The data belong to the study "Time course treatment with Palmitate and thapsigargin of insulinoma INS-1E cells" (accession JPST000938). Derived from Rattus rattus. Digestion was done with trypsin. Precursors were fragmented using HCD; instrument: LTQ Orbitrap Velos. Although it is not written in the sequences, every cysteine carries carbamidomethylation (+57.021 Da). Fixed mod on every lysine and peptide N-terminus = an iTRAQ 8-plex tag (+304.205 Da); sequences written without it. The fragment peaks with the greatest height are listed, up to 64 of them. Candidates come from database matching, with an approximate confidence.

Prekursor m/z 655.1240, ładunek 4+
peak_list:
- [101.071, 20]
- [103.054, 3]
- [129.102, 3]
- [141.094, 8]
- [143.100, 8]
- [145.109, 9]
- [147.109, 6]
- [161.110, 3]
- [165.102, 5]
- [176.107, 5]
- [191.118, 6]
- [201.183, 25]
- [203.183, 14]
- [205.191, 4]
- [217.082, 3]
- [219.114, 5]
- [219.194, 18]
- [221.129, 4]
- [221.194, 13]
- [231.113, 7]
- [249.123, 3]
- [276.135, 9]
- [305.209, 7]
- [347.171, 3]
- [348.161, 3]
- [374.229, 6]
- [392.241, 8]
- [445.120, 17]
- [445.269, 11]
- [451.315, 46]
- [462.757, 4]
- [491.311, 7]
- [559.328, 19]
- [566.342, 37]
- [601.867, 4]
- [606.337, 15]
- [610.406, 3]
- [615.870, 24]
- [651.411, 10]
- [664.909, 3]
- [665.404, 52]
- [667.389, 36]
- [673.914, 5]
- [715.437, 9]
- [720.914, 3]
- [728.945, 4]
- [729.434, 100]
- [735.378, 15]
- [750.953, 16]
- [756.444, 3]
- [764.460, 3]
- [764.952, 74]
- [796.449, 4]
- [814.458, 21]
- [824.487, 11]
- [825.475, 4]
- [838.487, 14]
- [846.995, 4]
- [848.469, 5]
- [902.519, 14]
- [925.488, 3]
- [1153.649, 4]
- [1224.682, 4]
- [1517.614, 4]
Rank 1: SVDEILRLVQAFQFTDK
Confidence in the match: almost certain
Mods: only the fixed ones; Chemical formula: C105[13C]14H193N29[15N]2O34; Theoretical neutral mass: 2616.4737 Da; Matched intensity: 70%; Bonds covered: 15 of 16; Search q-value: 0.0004; Neutral mass: 2616.467 Da; Order not shown by the fragments: L6-R7
Interpreted peaks:
101.071  imm(Q)
191.118  AF-CO internal
217.082  TD internal
219.114  AF internal
221.129  FT-CO internal
231.113  FT-H2O internal
249.123  FT internal
276.135  FQ internal
305.209  cleaved tag
347.171  QAF internal
392.241  b1
451.315  y1
462.757  y5-H2O²⁺
491.311  b2
559.328  b7²⁺
566.342  y2
606.337  b3
615.870  b8²⁺
665.404  b9²⁺
667.389  y3
720.914  b10-NH3²⁺
729.434  b10²⁺
735.378  b4
756.444  b11-NH3²⁺
764.952  b11²⁺
796.449  y4-H2O
814.458  y4
838.487  b12²⁺
848.469  b5
902.519  b13²⁺
925.488  y5-NH3